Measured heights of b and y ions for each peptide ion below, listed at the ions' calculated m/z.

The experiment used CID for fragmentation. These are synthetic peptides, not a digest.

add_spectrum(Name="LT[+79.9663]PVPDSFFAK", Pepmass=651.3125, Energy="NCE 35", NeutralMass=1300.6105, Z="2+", mzs=np.array([295.105, 365.218, 406.203, 491.227, 504.263, 512.287, 594.770, 599.319, 703.306, 714.346, 811.398, 910.467, 1007.520]), intensities=np.array([20, 11, 3, 28, 41, 1, 7, 5, 2, 1, 100, 1, 70]), assignment=["b2", "y3", "y7^2", "b4", "y9^2", "y4", "y10^2", "y5", "b6", "y6", "y7", "y8", "y9"])

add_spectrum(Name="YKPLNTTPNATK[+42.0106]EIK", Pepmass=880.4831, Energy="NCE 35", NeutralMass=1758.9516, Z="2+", mzs=np.array([292.166, 389.239, 502.302, 515.272, 559.345, 616.345, 629.836, 660.393, 717.393, 731.430, 734.904, 750.888, 798.951, 807.430, 818.441, 845.473, 942.525, 1043.573, 1100.573, 1144.621, 1201.621, 1258.664, 1371.748, 1468.801, 1500.769]), intensities=np.array([5, 1, 2, 1, 4, 2, 4, 5, 13, 3, 100, 2, 6, 2, 11, 4, 66, 17, 1, 18, 2, 20, 6, 40, 4]), assignment=["b2", "y3", "b4", "b9^2", "y4", "b5", "y11^2", "y5", "b6", "y6", "y13^2", "b13^2", "y14^2", "b14^2", "b7", "y7", "y8", "y9", "b10", "y10", "b11", "y11", "y12", "y13", "b13"])

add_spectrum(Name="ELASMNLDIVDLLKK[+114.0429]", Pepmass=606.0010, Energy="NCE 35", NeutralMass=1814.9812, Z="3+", mzs=np.array([243.134, 261.156, 308.213, 314.171, 365.727, 389.251, 401.203, 415.261, 471.803, 502.335, 529.316, 532.244, 585.858, 615.419, 642.880, 708.400, 730.446, 751.916, 759.371, 778.424, 787.435, 829.514, 843.977, 874.398, 942.598, 987.482, 1057.625, 1201.577]), intensities=np.array([5, 9, 3, 1, 7, 14, 1, 9, 6, 18, 13, 2, 30, 7, 100, 97, 20, 66, 2, 8, 42, 5, 5, 2, 1, 4, 1, 3]), assignment=["b2", "y1", "y4^2", "b3", "y5^2", "y2", "b4", "y6^2", "y7^2", "y3", "y8^2", "b5", "y9^2", "y4", "y10^2", "y11^2", "y5", "y12^2", "b7", "b14^2", "y13^2", "y6", "y14^2", "b8", "y7", "b9", "y8", "b11"])

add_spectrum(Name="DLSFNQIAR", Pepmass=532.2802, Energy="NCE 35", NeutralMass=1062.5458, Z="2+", mzs=np.array([175.119, 229.118, 246.156, 316.150, 359.240, 374.709, 418.225, 463.219, 474.767, 487.299, 577.262, 601.342, 705.320, 748.410, 818.404, 835.442, 889.441]), intensities=np.array([7, 26, 15, 13, 13, 3, 48, 3, 3, 15, 4, 38, 6, 33, 11, 100, 7]), assignment=["y1", "b2", "y2", "b3", "y3", "y6^2", "y7^2", "b4", "y8^2", "y4", "b5", "y5", "b6", "y6", "b7", "y7", "b8"])

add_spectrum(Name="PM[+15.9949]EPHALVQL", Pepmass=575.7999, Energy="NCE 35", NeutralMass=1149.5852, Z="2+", mzs=np.array([245.095, 260.160, 340.147, 359.229, 374.138, 396.689, 446.223, 453.756, 472.313, 510.253, 527.273, 543.350, 608.250, 679.287, 680.409, 777.462, 792.371, 891.439, 906.504, 1019.498]), intensities=np.array([5, 18, 3, 8, 6, 11, 23, 2, 8, 100, 1, 19, 9, 15, 3, 8, 21, 48, 5, 1]), assignment=["b2", "y2", "b6^2", "y3", "b3", "b7^2", "b8^2", "y8^2", "y4", "b9^2", "y9^2", "y5", "b5", "b6", "y6", "y7", "b7", "b8", "y8", "b9"])

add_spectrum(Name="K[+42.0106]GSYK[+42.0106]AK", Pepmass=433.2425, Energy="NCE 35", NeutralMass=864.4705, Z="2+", mzs=np.array([228.134, 315.166, 348.190, 360.190, 388.255, 478.230, 551.319, 638.351, 695.372, 719.372]), intensities=np.array([71, 33, 8, 1, 24, 6, 50, 100, 69, 1]), assignment=["b2", "b3", "y6^2", "b6^2", "y3", "b4", "y4", "y5", "y6", "b6"])

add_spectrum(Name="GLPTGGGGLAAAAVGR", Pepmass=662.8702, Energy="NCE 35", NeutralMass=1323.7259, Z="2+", mzs=np.array([232.140, 331.209, 402.246, 426.235, 473.283, 540.278, 544.320, 577.817, 615.357, 710.383, 728.441, 781.420, 785.463, 842.484, 852.457, 899.506, 923.495, 956.527, 994.532, 1057.575, 1093.600, 1154.628]), intensities=np.array([2, 2, 3, 1, 3, 1, 4, 100, 5, 2, 1, 3, 2, 2, 2, 3, 3, 4, 2, 1, 3, 1]), assignment=["y2", "y3", "y4", "b5", "y5", "b7", "y6", "y14^2", "y7", "b9", "y8", "b10", "y9", "y10", "b11", "y11", "b12", "y12", "b13", "y13", "b14", "y14"])

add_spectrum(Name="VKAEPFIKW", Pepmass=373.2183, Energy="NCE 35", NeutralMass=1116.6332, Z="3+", mzs=np.array([205.097, 214.629, 223.642, 228.171, 263.155, 297.176, 299.208, 333.192, 336.689, 345.702, 393.231, 410.224, 428.250, 445.742, 446.276, 457.279, 509.790, 525.303, 593.345, 672.372, 690.397, 785.456]), intensities=np.array([27, 3, 10, 4, 15, 2, 1, 19, 64, 39, 9, 3, 14, 2, 100, 2, 16, 9, 14, 8, 4, 2]), assignment=["y1", "b4^2", "y3^2", "b2", "b5^2", "y4^2", "b3", "y2", "b6^2", "y5^2", "b7^2", "y6^2", "b4", "y7^2", "y3", "b8^2", "y8^2", "b5", "y4", "b6", "y5", "b7"])

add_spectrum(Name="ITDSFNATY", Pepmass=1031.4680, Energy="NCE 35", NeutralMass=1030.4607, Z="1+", mzs=np.array([330.166, 354.166, 417.198, 468.209, 564.266, 615.277, 678.309, 702.309, 749.346, 817.336, 850.394, 918.384]), intensities=np.array([3, 1, 4, 17, 11, 11, 31, 17, 94, 6, 100, 3]), assignment=["b3", "y3", "b4", "y4", "b5", "y5", "b6", "y6", "b7", "y7", "b8", "y8"])

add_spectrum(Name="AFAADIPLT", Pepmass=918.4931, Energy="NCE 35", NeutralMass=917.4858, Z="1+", mzs=np.array([290.150, 330.202, 361.187, 443.286, 476.214, 589.298, 629.350, 686.351, 700.388, 799.435, 847.456]), intensities=np.array([2, 6, 2, 2, 8, 100, 1, 3, 2, 21, 3]), assignment=["b3", "y3", "b4", "y4", "b5", "b6", "y6", "b7", "y7", "b8", "y8"])

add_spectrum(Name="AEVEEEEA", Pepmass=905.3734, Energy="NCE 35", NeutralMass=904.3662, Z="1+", mzs=np.array([300.155, 429.198, 477.183, 558.241, 606.225, 687.283, 705.294, 816.326, 834.336]), intensities=np.array([2, 4, 3, 10, 6, 41, 4, 100, 4]), assignment=["b3", "b4", "y4", "b5", "y5", "b6", "y6", "b7", "y7"])